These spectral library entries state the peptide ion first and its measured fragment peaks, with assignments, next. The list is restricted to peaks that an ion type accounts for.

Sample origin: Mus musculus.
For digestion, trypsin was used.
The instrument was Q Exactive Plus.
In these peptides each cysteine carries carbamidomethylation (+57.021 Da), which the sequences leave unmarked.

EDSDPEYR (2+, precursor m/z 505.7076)
70.066	184	imm(P)
84.045	127	imm(E-18)
88.040	27	imm(D)
102.056	123	a1
175.119	178	y1
203.066	74	int DS
217.081	104	a2
227.066	212	b2-18
227.102	59	int PE
245.078	129	b2
282.643	129	y4(2+)
314.099	78	b3-18
338.183	332	y2
467.224	89	y3
564.279	999	y4
679.302	36	y5
766.329	95	y6
Confidence: very strong, 99%

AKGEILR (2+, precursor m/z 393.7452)
84.045	48	imm(E-18)
84.081	363	imm(K-17)
86.097	274	imm(L/I)
102.055	39	imm(E)
112.087	18	imm(R-17)
158.093	36	y1-17
175.119	192	y1
183.113	89	b2-17
200.139	119	b2
288.202	32	y2
300.155	31	int GEI
349.713	55	y6-17(2+)
358.226	72	y6(2+)
401.287	101	y3
530.329	51	y4
587.350	999	y5
Confidence: very strong, 99%

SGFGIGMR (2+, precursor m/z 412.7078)
60.045	154	a1
86.097	554	imm(L/I)
117.066	76	a2
120.081	999	imm(F)
145.060	74	b2
175.119	245	y1
363.179	165	y3
476.264	84	y4
533.286	436	y5
680.348	94	y6
Confidence: very strong, 99%

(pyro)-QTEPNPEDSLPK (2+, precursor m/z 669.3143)
101.071	99	imm(Q)
102.055	272	imm(E)
129.102	498	y1-18
130.086	117	y1-17
147.112	285	y1
213.086	91	b2
226.154	83	y2-18
244.165	564	y2
342.130	96	b3
429.160	70	int PEDS
444.286	63	y4
542.245	82	int PEDSL
559.306	102	y5
785.403	999	y7
899.439	77	y8
996.494	79	y9
Confidence: very strong, 99%

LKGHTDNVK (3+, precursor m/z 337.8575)
72.082	263	imm(V)
74.061	43	y1(2+)
84.082	696	imm(K-17)
86.097	999	imm(L/I)
87.056	24	imm(N)
110.072	120	imm(H)
129.103	819	y1-18
130.087	265	y1-17
147.113	255	y1
167.093	24	int GH-28
186.124	50	int KG
195.088	136	int GH
246.182	27	y2
323.182	22	int KGH
331.124	19	int TDN
348.177	20	y6-18(2+)
357.184	51	y6(2+)
360.225	48	y3
376.690	19	y7-18(2+)
385.694	43	y7(2+)
449.742	54	y8(2+)
475.253	95	y4
576.299	120	y5
695.343	20	y6-18
713.359	46	y6
752.370	75	y7-18
766.382	21	b7
770.378	94	y7
Confidence: very strong, 99%